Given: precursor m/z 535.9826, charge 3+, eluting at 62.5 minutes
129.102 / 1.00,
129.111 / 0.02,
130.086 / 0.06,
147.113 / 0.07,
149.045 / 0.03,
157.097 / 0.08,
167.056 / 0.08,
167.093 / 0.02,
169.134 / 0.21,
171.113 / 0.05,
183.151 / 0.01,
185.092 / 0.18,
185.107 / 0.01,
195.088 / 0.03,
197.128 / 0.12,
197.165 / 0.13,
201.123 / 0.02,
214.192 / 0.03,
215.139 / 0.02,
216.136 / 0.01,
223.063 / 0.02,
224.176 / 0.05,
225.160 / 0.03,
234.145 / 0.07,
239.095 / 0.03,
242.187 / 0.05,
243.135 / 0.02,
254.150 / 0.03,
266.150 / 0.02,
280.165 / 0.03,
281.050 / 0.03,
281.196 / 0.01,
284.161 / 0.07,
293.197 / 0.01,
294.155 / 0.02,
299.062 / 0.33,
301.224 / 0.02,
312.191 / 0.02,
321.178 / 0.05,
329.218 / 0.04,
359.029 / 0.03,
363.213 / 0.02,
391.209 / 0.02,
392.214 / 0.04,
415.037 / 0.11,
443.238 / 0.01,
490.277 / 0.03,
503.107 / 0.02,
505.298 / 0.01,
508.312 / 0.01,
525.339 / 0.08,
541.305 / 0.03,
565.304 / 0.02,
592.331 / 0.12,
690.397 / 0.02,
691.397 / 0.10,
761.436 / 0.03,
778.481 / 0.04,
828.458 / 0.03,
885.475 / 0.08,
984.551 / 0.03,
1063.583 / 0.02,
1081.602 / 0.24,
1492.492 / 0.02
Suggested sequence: KISPVPVGHVSLASSK (0.99)
Modifications: none
Elemental formula: C72H124N20O21
Calculated monoisotopic mass: 1604.9250 Da
Bonds covered: 13 of 15
Taxon: Leishmania tarentolae
Observed mass: 1604.926 Da
Fragment annotation:
- y1-18, 129.10
- y1-17, 130.09
- y1, 147.11
- a2, 214.19
- y2-18, 216.14
- b2-18, 224.18
- b2-17, 225.16
- y2, 234.15
- b2, 242.19
- PVG internal, 254.15
- SPV-18 internal, 266.15
- SPV internal, 284.16
- VGH internal, 294.16
- a3, 301.22
- b3-17, 312.19
- y3, 321.18
- b3, 329.22
- PVGH internal, 391.21
- y4, 392.21
- y9^2+, 443.24
- PVGHV internal, 490.28
- y5, 505.30
- b5-17, 508.31
- b5, 525.34
- y11^2+, 541.31
- y6, 592.33
- y7, 691.40
- b8, 778.48
- y8, 828.46
- y9, 885.48
- y10, 984.55
- y11-18, 1063.58
- y11, 1081.60

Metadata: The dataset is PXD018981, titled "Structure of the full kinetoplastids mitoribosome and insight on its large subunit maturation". The study covers Leishmania tarentolae and Trypanosoma cruzi cruzi. Peptides were generated by digestion with trypsin. MS2 spectra: HCD, acquired on Q Exactive.